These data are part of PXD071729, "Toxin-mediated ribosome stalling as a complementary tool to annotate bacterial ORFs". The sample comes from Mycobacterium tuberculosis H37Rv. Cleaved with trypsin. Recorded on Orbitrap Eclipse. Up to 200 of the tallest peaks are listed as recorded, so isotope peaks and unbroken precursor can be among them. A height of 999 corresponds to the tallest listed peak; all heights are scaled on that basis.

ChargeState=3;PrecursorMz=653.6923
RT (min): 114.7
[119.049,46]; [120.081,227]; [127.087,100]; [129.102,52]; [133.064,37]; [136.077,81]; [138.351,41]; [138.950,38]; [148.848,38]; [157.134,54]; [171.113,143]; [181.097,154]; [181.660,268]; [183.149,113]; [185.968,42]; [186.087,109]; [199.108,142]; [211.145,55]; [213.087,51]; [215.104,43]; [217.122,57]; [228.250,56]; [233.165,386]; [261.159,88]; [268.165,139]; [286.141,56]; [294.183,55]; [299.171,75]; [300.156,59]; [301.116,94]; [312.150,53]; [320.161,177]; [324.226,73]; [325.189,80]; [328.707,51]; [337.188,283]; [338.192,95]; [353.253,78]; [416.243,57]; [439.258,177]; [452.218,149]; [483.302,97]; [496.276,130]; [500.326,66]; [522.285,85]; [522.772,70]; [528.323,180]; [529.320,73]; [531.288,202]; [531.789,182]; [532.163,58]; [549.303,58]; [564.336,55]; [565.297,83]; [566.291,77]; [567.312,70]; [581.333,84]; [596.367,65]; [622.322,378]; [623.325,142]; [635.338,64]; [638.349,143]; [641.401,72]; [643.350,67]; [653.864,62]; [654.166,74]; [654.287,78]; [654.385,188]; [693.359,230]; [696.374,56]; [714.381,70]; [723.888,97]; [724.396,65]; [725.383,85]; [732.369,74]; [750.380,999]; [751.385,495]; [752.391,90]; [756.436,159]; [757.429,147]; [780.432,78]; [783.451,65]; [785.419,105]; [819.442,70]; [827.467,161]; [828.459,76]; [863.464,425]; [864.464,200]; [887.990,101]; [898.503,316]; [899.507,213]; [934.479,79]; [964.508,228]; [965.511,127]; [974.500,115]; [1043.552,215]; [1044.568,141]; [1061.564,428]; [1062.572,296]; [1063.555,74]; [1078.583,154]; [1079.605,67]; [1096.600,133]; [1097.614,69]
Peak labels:
120.081 F immonium
129.102 y1-H2O+
171.113 internal LG
181.097 internal PT-H2O
183.149 internal PL-CO
186.087 internal GAG
199.108 internal PT
211.145 internal PL
233.165 a2+
261.159 b2+
268.165 internal GPL
286.141 internal GLD
299.171 internal LGAG
300.156 internal LDA
320.161 y2-NH3+
337.188 y2+
338.192 y2+ M+1
439.258 internal PLLD
452.218 y3+
500.326 a5+
522.285 y10-H2O++
522.772 y10-NH3++
528.323 b5+
531.288 y10++
531.789 y10++ M+1
565.297 y4+
581.333 internal PLLDAA
622.322 y5+
623.325 y5+ M+1
641.401 b6+
693.359 y6+
732.369 y7-H2O+
750.380 y7+
751.385 y7+ M+1
752.391 y7+ M+2
756.436 b7+
827.467 b8+
863.464 y8+
864.464 y8+ M+1
898.503 b9+
899.507 b9+ M+1
964.508 y9+
965.511 y9+ M+1
1043.552 y10-H2O+
1061.564 y10+
1062.572 y10+ M+1
1078.583 b11-H2O+
1096.600 b11+
Putative peptide: LFGPLLDAAPTLGAGLDW(+3.99)K - 0.90
Modifications: oxidation to kynurenine on W18 | Monoisotopic mass: 1958.0513 Da | Error: +1.9 ppm | Source protein: Ribonuclease 3 (rnc, P9WH03) | Organism: Mycobacterium tuberculosis | Order not shown by the fragments: L1-F2, G3-L5, W18-K19